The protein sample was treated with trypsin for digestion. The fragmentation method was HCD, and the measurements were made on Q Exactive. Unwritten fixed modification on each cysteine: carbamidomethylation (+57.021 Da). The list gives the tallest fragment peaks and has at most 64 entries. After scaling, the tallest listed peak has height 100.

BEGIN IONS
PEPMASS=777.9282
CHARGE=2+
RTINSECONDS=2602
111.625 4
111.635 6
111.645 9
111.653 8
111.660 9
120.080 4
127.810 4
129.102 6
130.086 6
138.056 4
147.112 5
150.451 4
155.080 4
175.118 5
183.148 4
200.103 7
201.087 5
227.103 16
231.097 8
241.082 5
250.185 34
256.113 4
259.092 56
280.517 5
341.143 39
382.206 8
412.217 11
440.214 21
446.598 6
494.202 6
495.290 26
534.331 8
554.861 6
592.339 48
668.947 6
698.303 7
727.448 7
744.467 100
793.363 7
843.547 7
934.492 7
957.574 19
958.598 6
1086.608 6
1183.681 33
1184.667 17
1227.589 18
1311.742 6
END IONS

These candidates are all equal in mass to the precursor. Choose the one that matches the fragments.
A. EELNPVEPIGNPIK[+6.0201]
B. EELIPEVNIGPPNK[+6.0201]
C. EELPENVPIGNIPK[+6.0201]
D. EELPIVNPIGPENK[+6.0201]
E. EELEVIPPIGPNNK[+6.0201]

C
Ion matches (b and y): 5 for A, 3 for B, 9 for C, 4 for D and 3 for E.

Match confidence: very strong
What each peak is:
mz,ion
744.47,y7
259.09,b2
592.34,y11²⁺
341.14,int. PEN
250.19,y2
1183.68,y11
495.29,int. PIGNI
440.21,int. PENV
957.57,y9
227.10,int. PE
231.10,a2
382.21,int. PIGN
534.33,y5
843.55,y8
727.45,y7-NH3
793.36,b7-H2O
1086.61,y10
241.08,b2-H2O